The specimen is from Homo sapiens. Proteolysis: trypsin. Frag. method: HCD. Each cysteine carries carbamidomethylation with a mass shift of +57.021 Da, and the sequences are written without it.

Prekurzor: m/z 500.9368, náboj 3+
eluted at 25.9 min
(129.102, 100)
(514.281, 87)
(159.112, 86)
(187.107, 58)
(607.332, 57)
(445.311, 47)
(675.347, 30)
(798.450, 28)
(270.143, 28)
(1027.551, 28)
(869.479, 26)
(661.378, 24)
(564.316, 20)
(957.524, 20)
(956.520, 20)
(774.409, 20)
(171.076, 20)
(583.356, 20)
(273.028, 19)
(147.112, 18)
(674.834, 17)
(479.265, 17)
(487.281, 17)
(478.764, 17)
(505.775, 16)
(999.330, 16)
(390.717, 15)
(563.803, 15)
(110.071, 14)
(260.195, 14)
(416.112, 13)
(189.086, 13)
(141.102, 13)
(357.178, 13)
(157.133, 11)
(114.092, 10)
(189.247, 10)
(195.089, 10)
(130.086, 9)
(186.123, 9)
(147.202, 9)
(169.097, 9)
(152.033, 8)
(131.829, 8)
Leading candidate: VSTSVASAHTDGKIK
Match confidence: 0.99
Modified residues: none | Calculated mass: 1499.7944 Da | Precursor error: -3.9 ppm
Fragment matches: y_1-H2O at 129.102, y_10 2+ at 514.281, a_2 at 159.112, b_2 at 187.107, y_12 2+ at 607.332, y_4 at 445.311, y_7 at 798.450, b_3-H2O at 270.143, y_10 at 1027.551, y_8 at 869.479, y_6 at 661.378, y_9 13C at 957.524, y_9 at 956.520, int ST-H2O at 171.076, y_1 at 147.112, y_9 2+ 13C at 479.265, y_9 2+ at 478.764, y_10-NH3 2+ at 505.775, y_7-H2O 2+ at 390.717, y_11 2+ at 563.803, imm. H at 110.071, y_2 at 260.195, int ST at 189.086, b_4-H2O at 357.178, y_1-NH3 at 130.086, int GK at 186.123, b_2-H2O at 169.097